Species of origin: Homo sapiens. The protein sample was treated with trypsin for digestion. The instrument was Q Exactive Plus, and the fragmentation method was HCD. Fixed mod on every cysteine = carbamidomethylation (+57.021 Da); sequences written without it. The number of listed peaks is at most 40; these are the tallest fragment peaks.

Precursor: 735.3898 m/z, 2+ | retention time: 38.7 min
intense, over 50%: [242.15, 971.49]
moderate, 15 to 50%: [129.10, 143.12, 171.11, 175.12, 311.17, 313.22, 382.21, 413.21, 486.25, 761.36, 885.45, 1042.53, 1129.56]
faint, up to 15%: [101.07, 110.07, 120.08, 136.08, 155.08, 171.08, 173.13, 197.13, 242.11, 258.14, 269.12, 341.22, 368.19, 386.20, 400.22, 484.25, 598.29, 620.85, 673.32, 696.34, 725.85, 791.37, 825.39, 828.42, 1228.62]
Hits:
#1 IGAVSAPIYNAHEK (confident)
Modifications: none | Monoisotopic mass: 1468.7674 Da | Backbone bonds with an ion: 9 of 13 | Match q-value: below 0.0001 | Protein match: von Willebrand factor A domain-containing protein 8 (VWA8, A3KMH1) | Residues: 733-746 | Taxon: Homo sapiens | Precursor neutral mass: 1468.765 Da | Stretches of unproven order: I1-G2, P7-I8, H12-K14
What each peak is: 110.07 -> imm. H | 129.10 -> y1-H2O | 136.08 -> imm. Y | 143.12 -> a2 | 171.11 -> b2 | 242.15 -> b3 | 258.14 -> y2-H2O | 313.22 -> a4 | 341.22 -> b4 | 413.21 -> y3 | 484.25 -> y4 | 486.25 -> y8++ | 598.29 -> y5 | 696.34 -> internal-PIYNAH | 761.36 -> y6 | 971.49 -> y8 | 1042.53 -> y9 | 1129.56 -> y10 | 1228.62 -> y11